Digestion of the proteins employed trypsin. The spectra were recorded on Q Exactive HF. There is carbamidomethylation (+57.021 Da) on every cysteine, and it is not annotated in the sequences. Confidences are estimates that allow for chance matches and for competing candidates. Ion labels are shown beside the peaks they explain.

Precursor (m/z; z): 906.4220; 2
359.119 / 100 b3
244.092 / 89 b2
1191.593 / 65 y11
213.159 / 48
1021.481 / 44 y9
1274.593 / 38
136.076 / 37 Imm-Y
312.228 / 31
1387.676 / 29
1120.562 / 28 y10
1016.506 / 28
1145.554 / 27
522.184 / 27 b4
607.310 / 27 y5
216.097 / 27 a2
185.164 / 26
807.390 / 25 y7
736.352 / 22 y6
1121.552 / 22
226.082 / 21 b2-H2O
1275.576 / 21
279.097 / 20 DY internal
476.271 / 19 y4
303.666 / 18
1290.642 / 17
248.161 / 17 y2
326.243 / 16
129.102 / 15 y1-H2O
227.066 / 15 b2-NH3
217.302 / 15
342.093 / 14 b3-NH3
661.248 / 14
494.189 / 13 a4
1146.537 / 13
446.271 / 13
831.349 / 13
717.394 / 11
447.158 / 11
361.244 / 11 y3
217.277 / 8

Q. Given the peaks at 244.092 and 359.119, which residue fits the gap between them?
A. Observed difference: 115.027. Matching residue: aspartate (D). Residue mass: 115.027.

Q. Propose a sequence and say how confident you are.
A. NEDYVAVDVAEMDITK
Match probability: 99%
Next best: none in contention

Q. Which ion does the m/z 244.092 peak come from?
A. The ion b2 gives the peak at m/z 244.092; it corresponds to the first 2 residues (NE), charge 1+.

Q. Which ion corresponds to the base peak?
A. Ion b3 is the peak at m/z 359.119: the first 3 residues (NED), charge 1+.

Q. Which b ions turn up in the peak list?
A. b2, b3 and b4.

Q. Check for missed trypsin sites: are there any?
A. Missed sites: 0.